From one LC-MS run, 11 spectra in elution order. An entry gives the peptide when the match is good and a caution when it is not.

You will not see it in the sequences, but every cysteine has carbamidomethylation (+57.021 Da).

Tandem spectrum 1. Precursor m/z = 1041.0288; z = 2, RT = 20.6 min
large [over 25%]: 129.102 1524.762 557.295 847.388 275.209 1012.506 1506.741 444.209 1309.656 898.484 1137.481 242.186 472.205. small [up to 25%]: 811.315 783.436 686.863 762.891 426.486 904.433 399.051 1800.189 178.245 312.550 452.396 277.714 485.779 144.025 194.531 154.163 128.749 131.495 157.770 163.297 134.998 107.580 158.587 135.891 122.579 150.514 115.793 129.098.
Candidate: IKEGEPTQSVDNHEEIKK (strong)
Matched intensity: 49%; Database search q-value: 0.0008; Source protein: Pyrophosphate--fructose 6-phosphate 1-phosphotransferase (pfp, A0A2M8TLD3); Neutral mass: 2080.043 Da
Fragment matches:
129.102  y1-H2O+
1524.762  y13+
557.295  b5+
847.388  b15++
275.209  y2+
1012.506  y8+
1506.741  y13-H2O+
444.209  int KEGE
1309.656  y11-NH3+
242.186  b2+
783.436  y6+
762.891  y13++

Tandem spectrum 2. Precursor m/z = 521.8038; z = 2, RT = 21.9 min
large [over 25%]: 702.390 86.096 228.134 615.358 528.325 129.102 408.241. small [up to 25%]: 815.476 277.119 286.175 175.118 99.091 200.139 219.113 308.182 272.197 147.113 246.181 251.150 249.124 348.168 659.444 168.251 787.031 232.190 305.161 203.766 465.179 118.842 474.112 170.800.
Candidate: GGLLSSPQKR (very strong)
Matched intensity: 62%; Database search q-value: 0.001; Neutral mass: 1041.593 Da
Fragment matches:
702.390  y6+
86.096  immonium L/I
228.134  b3+
615.358  y5+
528.325  y4+
408.241  y7++
815.476  y7+
175.118  y1+
200.139  a3+
308.182  y5++

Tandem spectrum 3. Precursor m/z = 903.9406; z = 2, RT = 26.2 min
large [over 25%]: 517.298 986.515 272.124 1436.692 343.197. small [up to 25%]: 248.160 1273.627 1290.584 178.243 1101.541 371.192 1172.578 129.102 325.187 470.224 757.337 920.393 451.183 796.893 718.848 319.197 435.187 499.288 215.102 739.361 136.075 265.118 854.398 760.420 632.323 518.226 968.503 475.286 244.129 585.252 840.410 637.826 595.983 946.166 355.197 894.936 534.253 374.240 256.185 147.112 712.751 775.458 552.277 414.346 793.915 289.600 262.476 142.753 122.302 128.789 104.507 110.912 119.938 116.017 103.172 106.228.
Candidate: VDGVYTADPEKDPTATK (very strong)
Matched intensity: 76%; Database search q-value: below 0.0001; Source protein: Uridylate kinase (pyrH, A0A2D3LJI7); Neutral mass: 1805.867 Da
Fragment matches:
517.298  y5+
986.515  y9+
272.124  b3+
1436.692  y13+
343.197  a4+
248.160  y2+
1273.627  y12+
1290.584  b12+
1101.541  y10+
371.192  b4+
1172.578  y11+
129.102  y1-H2O+
470.224  int DPEK
451.183  int YTAD
796.893  y15++
718.848  y13++
319.197  y3+
435.187  int DGVY
499.288  y5-H2O+
215.102  b2+
136.075  immonium Y
265.118  int YT
760.420  y7+
632.323  y6+
968.503  y9-H2O+
244.129  a3+
355.197  int PEK
894.936  prec-H2O++
534.253  b5+
147.112  y1+

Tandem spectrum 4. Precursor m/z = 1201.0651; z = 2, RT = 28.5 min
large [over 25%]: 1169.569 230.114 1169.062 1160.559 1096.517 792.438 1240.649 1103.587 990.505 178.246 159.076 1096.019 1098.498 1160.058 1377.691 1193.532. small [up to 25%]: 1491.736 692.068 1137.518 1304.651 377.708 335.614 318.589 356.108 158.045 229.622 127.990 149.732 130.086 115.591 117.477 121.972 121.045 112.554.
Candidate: TGAISTDAENHHLM[Oxidation]DNLRFDK (weak)
Neutral mass: 2400.116 Da
Fragment matches:
1169.569  prec-CH4SO++ iso1
230.114  b3+
1169.062  prec-CH4SO++
792.438  y6+
1240.649  y10-CH4SO+
1103.587  y9-CH4SO+
990.505  y8-CH4SO+
159.076  b2+
1491.736  y12-CH4SO+
1304.651  y10+
130.086  y1-NH3+

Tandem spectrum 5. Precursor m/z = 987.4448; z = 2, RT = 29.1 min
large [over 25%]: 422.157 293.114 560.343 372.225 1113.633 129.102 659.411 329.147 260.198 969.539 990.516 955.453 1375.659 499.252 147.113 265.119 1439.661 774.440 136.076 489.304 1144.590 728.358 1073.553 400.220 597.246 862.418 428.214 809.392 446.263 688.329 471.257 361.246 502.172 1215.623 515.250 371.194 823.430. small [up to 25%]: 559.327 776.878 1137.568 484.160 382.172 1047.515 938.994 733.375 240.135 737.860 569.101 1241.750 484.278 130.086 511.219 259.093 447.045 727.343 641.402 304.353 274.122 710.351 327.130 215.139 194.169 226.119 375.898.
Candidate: YEEICAAM[Oxidation]KEASEGELK (very strong)
Matched intensity: 38%; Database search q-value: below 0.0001; Source protein: Glyceraldehyde-3-phosphate dehydrogenase (gap, A0A0S3UIF6); Neutral mass: 1972.875 Da
Fragment matches:
422.157  b3+
293.114  b2+
129.102  y1-H2O+
260.198  y2+
990.516  y9+
955.453  prec-CH4SO++
1375.659  y13-CH4SO+
147.113  y1+
265.119  a2+
1439.661  y13+
136.076  immonium Y
1144.590  y11-CH4SO+
1073.553  y10-CH4SO+
862.418  y8+
446.263  y4+
1215.623  y12-CH4SO+
776.878  y14++
733.375  y7+
130.086  y1-NH3+

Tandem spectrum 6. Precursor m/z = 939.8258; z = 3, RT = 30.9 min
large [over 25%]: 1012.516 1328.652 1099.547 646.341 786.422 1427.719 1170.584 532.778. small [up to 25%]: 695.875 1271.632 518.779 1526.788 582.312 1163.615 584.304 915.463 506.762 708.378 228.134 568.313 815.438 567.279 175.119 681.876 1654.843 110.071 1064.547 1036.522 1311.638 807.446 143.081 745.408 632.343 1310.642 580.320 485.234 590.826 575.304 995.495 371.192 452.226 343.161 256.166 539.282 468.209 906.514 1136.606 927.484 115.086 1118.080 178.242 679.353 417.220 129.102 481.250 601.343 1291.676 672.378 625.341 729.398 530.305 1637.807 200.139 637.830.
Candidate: AALDNVKAGSHVQVVGTASPEGGAALNQR (very strong)
Matched intensity: 84%; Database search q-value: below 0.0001; Neutral mass: 2816.456 Da
Fragment matches:
1012.516  y10+
1328.652  y14+
1099.547  y11+
646.341  b13++
786.422  y8+
1427.719  y15+
1170.584  y12+
532.778  b11++
695.875  b14++
1271.632  y13+
1526.788  y16+
582.312  b12++
1163.615  b12+
584.304  b6+
915.463  y9+
506.762  y10++
228.134  int VQ
815.438  b17-H2O++
567.279  b6-NH3+
175.119  y1+
1654.843  y17+
110.071  immonium H
1064.547  b11+
1036.522  b22-NH3++
1311.638  y14-NH3+
143.081  b2+
745.408  b15++
1310.642  y14-H2O+
485.234  b5+
995.495  y10-NH3+
371.192  b4+
452.226  int SHVQ
343.161  int LDN
256.166  b3+
468.209  b5-NH3+
927.484  b10+
115.086  a2+
417.220  y3+
601.343  y5+
1291.676  b13+
672.378  y6+
729.398  y7+
530.305  y4+
200.139  int KA
637.830  b13-NH3++

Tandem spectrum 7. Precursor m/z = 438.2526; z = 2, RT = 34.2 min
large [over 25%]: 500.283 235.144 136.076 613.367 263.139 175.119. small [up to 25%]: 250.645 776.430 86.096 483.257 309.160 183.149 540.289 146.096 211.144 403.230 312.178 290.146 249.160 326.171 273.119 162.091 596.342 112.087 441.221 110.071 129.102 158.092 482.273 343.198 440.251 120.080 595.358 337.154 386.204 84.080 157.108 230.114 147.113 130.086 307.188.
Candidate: VYLPIDR (very strong)
Matched intensity: 90%; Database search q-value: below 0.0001; Neutral mass: 874.491 Da
Fragment matches:
500.283  y4+
235.144  a2+
136.076  immonium Y
613.367  y5+
263.139  b2+
175.119  y1+
250.645  y4++
776.430  y6+
86.096  immonium L/I
483.257  y4-NH3+
183.149  int LP-CO
211.144  int LP
403.230  y3+
290.146  y2+
326.171  int PID
273.119  y2-NH3+
596.342  y5-NH3+
112.087  immonium R-NH3
158.092  y1-NH3+
482.273  y4-H2O+
595.358  y5-H2O+
386.204  y3-NH3+
157.108  y1-H2O+
307.188  y5++

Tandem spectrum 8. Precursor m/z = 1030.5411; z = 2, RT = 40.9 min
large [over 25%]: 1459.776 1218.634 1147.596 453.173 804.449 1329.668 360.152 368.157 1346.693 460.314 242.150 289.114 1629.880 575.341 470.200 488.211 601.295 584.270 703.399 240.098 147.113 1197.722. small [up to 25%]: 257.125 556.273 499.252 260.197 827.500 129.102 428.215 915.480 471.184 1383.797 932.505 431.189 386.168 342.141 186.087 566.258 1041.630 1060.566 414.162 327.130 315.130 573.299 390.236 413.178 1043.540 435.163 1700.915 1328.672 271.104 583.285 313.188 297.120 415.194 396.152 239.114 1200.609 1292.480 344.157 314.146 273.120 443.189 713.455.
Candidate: SSNAAGILQASQQTQDSLLK (strong)
Matched intensity: 70%; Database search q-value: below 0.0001; Neutral mass: 2059.068 Da
Fragment matches:
1459.776  y13+
1218.634  y11+
1147.596  y10+
804.449  y7+
1329.668  y12-NH3+
360.152  b4+
1346.693  y12+
460.314  y4+
242.150  int LQ
289.114  b3+
1629.880  y15+
575.341  y5+
470.200  b6-H2O+
488.211  b6+
601.295  b7+
584.270  b7-NH3+
703.399  y6+
147.113  y1+
260.197  y2+
129.102  y1-H2O+
915.480  y8-NH3+
471.184  b6-NH3+
932.505  y8+
431.189  b5+
342.141  b4-H2O+
186.087  int NA
1060.566  y9+
414.162  b5-NH3+
573.299  a7+
413.178  b5-H2O+
1043.540  y9-NH3+
1700.915  y16+
1328.672  y12-H2O+
271.104  b3-H2O+
583.285  b7-H2O+
313.188  int LQA
415.194  int QASQ
344.157  int SQQ
314.146  int NAAG
273.120  int SNA
Probable second peptide in the scan: QQQYQWGVTLGGPIIKDK [z=2] - b2+ 257.125, y3+ 390.236, y6+ 713.455, y8+ 827.500, y10+ 1041.630, y12+ 1197.722, y13+ 1383.797

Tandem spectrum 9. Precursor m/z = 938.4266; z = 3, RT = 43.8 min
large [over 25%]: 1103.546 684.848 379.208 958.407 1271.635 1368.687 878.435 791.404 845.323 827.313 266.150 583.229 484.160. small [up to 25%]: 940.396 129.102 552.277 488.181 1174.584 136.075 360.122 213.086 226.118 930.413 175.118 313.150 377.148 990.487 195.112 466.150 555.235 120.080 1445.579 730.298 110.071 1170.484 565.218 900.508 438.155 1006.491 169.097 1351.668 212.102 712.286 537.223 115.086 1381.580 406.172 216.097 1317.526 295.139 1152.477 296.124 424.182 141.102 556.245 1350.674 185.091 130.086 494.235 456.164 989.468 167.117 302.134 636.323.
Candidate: ECGHVFDLPDM[Oxidation]QPPAPQSPSIDGFR (very strong)
Matched intensity: 88%; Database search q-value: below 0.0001; Neutral mass: 2812.258 Da
Fragment matches:
1103.546  y10+
684.848  y13++
379.208  y3+
958.407  b8+
1271.635  y12+
1368.687  y13+
878.435  y8+
791.404  y7+
845.323  b7+
827.313  b7-H2O+
266.150  int PPA
583.229  b5+
484.160  b4+
940.396  b8-H2O+
552.277  y10++
488.181  int PDM[Oxidation]Q
1174.584  y11+
360.122  int PDM[Oxidation]
213.086  int PD
226.118  int QP
930.413  a8+
175.118  y1+
313.150  int PQS
195.112  int PP
466.150  b4-H2O+
555.235  a5+
120.080  immonium F
1445.579  b12+
730.298  b6+
110.071  immonium H
1170.484  b10+
565.218  b5-H2O+
1006.491  y9+
169.097  int PA
1351.668  y13-NH3+
712.286  b6-H2O+
1381.580  b12-CH4SO+
216.097  int QS
1317.526  b11+
295.139  int PQS-H2O
1152.477  b10-H2O+
141.102  int PA-CO
1350.674  y13-H2O+
185.091  int SP
494.235  y4+
456.164  a4+
989.468  y9-NH3+
167.117  int PP-CO
636.323  y12++

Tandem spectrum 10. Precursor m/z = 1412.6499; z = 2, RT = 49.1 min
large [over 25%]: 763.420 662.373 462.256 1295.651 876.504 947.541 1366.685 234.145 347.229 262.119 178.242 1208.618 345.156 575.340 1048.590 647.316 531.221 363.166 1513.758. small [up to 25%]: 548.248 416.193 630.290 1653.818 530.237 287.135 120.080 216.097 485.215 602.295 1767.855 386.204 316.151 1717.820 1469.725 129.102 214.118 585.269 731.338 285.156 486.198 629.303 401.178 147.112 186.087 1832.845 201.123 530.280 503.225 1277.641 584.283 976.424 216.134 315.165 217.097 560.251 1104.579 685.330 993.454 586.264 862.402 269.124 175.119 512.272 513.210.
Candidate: FNTANVTNMNGM[Oxidation]FASCTALTSLDLSK (very strong)
Matched intensity: 84%; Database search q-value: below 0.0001; Neutral mass: 2823.285 Da
Fragment matches:
763.420  y7+
662.373  y6+
462.256  y4+
1295.651  y12+
876.504  y8+
947.541  y9+
1366.685  y13+
234.145  y2+
347.229  y3+
262.119  b2+
1208.618  y11+
345.156  b3-H2O+
575.340  y5+
1048.590  y10+
647.316  b6+
531.221  b5-NH3+
363.166  b3+
1513.758  y14+
548.248  b5+
416.193  b4-H2O+
630.290  b6-NH3+
1653.818  y16-CH4SO+
530.237  b5-H2O+
287.135  int NTA
120.080  immonium F
216.097  int NT
1767.855  y17-CH4SO+
386.204  int TANV
316.151  int SLD
1717.820  y16+
129.102  y1-H2O+
214.118  int NV
731.338  b7-NH3+
285.156  int ANV
629.303  b6-H2O+
401.178  int NTAN
147.112  y1+
186.087  int AN
201.123  int VT
1277.641  y12-H2O+
976.424  b9-NH3+
216.134  y2-H2O+
315.165  int NVT
993.454  b9+
862.402  b8+
269.124  int NTA-H2O

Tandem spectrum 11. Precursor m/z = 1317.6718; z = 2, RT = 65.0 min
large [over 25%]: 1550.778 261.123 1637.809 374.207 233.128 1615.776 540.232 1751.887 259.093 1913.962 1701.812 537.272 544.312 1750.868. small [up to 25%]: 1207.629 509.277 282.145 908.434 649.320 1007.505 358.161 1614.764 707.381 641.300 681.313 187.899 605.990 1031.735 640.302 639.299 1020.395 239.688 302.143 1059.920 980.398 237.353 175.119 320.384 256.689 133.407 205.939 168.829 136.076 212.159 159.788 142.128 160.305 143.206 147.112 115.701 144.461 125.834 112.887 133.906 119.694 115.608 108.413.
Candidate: VALPYLYLSPM[Oxidation]YSLVNLMFNNR (strong)
Matched intensity: 30%; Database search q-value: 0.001; Neutral mass: 2633.329 Da
Fragment matches:
1550.778  y13-CH4SO+
1637.809  y14-CH4SO+
1913.962  y16-CH4SO+
1701.812  y14+
544.312  b5+
1207.629  y10+
908.434  y7+
1007.505  y8+
1614.764  y13+
681.313  y5+
175.119  y1+
136.076  immonium Y

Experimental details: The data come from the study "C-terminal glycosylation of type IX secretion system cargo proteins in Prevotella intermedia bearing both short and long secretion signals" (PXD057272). Sampled organism(s): Prevotella intermedia ATCC 25611 = DSM 20706. Conditions of this sample: strain: ATCC 25611; medium: brain-heart infusion and tryptic soy broth with hemin, vitamin K and cysteine; time: 24 h growth. Protein digestion was performed with trypsin. Tandem mass spectra were obtained on Orbitrap Fusion Lumos.